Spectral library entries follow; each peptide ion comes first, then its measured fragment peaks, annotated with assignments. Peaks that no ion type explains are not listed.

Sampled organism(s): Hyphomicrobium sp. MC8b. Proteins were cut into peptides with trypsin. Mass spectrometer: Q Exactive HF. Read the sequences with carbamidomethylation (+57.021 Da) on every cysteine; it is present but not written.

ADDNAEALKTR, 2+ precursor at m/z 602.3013
#1 (84.081,24.1) immonium K-NH3
#2 (86.097,13.1) immonium L/I
#3 (159.076,26.3) a2
#4 (175.118,58.8) y1
#5 (187.070,53.3) b2
#6 (242.186,18.6) LK internal
#7 (276.167,60.9) y2
#8 (302.097,13.6) b3
#9 (404.260,50.8) y3
#10 (517.348,17.9) y4
#11 (588.384,100.0) y5
#12 (717.420,97.3) y6
#13 (788.455,59.6) y7
#14 (1017.516,20.3) y9
Probability correct: 99%

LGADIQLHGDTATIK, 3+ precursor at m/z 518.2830
#1 (110.072,44.8) immonium H
#2 (129.066,33.5) GA internal
#3 (129.102,75.0) y1-H2O
#4 (130.086,69.9) y1-NH3
#5 (143.118,35.7) a2
#6 (147.113,95.8) y1
#7 (171.113,100.0) b2
#8 (201.123,59.1) DI-CO internal
#9 (229.119,10.7) DI internal
#10 (242.150,43.3) b3
#11 (244.093,99.6) GAD internal
#12 (260.196,46.8) y2
#13 (300.156,10.8) ADI internal
#14 (310.113,13.9) HGD internal
#15 (329.182,48.2) a4
#16 (357.179,59.1) b4
#17 (361.241,12.7) y3
#18 (421.720,32.9) y8++
#19 (533.328,30.6) y5
#20 (648.362,10.1) y6
#21 (705.379,72.3) y7
#22 (824.415,14.8) y8-H2O
#23 (842.435,81.5) y8
#24 (955.512,43.9) y9
Probability correct: 99%

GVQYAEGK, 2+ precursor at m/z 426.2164
#1 (72.081,24.1) immonium V
#2 (84.045,12.0) immonium E-H2O
#3 (84.081,18.8) immonium K-NH3
#4 (101.071,24.1) immonium Q
#5 (102.055,4.3) immonium E
#6 (129.102,100.0) a2
#7 (130.086,4.6) y1-NH3
#8 (136.076,6.4) immonium Y
#9 (147.112,7.9) y1
#10 (157.097,12.9) b2
#11 (186.123,6.5) y2-H2O
#12 (187.107,1.7) y2-NH3
#13 (201.087,3.8) AE internal
#14 (204.134,29.0) y2
#15 (207.113,3.3) YA-CO internal
#16 (235.108,3.9) YA internal
#17 (264.134,3.5) QY-CO internal
#18 (292.128,1.6) QY internal
#19 (315.166,12.7) y3-H2O
#20 (333.178,6.8) y3
#21 (339.165,2.1) y6-H2O++
#22 (404.213,10.7) y4
#23 (567.280,6.5) y5
#24 (677.328,1.6) y6-H2O
#25 (678.307,3.3) y6-NH3
Probability correct: 99%